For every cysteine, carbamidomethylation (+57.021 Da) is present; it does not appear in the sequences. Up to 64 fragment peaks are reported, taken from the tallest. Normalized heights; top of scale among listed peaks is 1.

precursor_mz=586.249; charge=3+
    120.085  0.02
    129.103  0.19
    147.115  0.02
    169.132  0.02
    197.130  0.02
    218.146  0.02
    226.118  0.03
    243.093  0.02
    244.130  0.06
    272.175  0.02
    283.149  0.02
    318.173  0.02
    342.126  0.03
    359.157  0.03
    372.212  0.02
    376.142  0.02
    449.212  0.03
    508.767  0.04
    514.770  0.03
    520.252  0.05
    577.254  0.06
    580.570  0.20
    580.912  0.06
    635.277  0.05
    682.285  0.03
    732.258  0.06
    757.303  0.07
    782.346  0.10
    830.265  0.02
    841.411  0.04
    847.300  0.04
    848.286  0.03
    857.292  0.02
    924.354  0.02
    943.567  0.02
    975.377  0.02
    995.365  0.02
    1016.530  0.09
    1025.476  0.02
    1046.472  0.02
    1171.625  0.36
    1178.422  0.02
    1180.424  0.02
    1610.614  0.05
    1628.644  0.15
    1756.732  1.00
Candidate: KDDDEEDKFDAMGNK (confidence 0.99)
Modified residues: none; Calculated mass: 1755.7258 Da; Explained intensity: 68%; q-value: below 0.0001; Measured neutral mass: 1755.725 Da
Peak assignments: 129.10 (y1-H2O), 147.12 (y1), 226.12 (b2-H2O), 244.13 (b2), 318.17 (y3), 342.13 (b3-NH3), 359.16 (b3), 449.21 (y4), 520.25 (y5), 580.57 (prec-NH3^3), 635.28 (y6), 732.26 (b6), 757.30 (y13^2), 782.35 (y7), 830.27 (b7-NH3), 847.30 (b7), 975.38 (b8), 1025.48 (y9), 1610.61 (b14), 1628.64 (y14), 1756.73 (prec)

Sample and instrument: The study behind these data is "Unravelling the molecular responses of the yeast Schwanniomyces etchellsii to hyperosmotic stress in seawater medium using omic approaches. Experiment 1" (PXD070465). Recorded for this sample: organism: Schwanniomyces etchellsii; strain: CECT 11406; material: yeast cells. Enzyme used for proteolysis: trypsin. Spectrometer: TripleTOF 6600+.